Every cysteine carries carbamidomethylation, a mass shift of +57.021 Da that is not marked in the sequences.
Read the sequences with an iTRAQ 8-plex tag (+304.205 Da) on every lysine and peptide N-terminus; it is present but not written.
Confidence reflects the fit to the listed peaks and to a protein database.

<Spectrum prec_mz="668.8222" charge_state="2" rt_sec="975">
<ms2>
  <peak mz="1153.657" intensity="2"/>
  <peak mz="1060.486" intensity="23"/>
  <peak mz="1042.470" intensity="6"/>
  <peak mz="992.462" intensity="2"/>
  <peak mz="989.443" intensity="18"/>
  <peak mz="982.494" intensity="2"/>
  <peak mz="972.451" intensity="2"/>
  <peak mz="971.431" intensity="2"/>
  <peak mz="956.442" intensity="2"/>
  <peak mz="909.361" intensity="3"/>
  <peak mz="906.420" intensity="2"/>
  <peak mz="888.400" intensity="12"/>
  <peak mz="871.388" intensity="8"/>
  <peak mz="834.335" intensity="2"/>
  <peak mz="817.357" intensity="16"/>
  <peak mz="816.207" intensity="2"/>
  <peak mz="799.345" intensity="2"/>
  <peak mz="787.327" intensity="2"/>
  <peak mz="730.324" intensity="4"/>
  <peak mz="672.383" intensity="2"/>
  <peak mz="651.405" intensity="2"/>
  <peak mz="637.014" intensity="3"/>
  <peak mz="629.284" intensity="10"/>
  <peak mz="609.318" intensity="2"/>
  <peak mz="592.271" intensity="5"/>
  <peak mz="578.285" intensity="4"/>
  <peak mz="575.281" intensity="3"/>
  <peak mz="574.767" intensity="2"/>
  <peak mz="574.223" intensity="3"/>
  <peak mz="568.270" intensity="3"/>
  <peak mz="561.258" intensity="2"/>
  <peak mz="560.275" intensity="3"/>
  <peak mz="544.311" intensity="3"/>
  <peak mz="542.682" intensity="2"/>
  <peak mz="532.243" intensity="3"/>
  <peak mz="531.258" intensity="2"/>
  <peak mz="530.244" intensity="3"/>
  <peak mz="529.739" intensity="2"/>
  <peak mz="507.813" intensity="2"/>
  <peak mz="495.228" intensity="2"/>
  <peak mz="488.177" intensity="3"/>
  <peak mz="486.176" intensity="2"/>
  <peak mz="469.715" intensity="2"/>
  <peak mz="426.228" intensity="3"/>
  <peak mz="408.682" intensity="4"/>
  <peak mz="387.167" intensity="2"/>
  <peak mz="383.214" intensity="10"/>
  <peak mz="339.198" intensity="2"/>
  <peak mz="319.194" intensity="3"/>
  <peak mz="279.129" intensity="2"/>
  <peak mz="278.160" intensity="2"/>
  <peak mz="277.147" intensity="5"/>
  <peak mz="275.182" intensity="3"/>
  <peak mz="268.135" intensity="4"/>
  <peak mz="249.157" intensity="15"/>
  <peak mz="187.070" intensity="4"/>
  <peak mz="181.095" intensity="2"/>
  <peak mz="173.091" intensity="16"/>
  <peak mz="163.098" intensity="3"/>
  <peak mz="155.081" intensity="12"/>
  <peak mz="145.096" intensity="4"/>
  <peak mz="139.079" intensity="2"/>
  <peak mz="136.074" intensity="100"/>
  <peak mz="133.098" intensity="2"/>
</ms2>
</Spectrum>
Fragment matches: nothing assigned
Proposed peptide: unknown

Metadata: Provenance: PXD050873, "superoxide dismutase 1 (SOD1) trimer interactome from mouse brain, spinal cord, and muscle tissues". This sample is of Mus musculus origin. The proteins had been digested by trypsin. Which instrument? 5800 TOF/TOF.